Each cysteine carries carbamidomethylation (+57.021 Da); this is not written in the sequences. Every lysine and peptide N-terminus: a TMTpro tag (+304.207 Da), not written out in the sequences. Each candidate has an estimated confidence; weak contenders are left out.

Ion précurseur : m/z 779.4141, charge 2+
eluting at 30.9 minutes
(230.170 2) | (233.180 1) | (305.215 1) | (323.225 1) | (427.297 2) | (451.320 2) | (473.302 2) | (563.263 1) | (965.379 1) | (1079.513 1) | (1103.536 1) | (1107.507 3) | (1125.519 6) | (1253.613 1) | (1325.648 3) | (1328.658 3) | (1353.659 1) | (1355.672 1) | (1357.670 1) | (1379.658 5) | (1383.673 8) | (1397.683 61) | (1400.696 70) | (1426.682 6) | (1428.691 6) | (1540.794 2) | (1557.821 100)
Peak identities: none made
Peptide: no confident match

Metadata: This sample is of Rattus norvegicus origin. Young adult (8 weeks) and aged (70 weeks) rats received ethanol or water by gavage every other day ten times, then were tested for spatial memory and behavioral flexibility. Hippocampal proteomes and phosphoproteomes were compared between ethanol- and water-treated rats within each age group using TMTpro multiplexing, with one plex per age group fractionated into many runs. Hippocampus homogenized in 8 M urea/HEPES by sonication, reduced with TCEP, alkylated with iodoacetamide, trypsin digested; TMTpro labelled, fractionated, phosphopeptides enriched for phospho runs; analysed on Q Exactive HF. The sample: material: hippocampus; time: aged (70 weeks old at start); tmt mix: ethanol gavage and water gavage rats; fraction: 4. Protein digestion was performed with trypsin. The mass spectrometer used for acquisition was Q Exactive HF.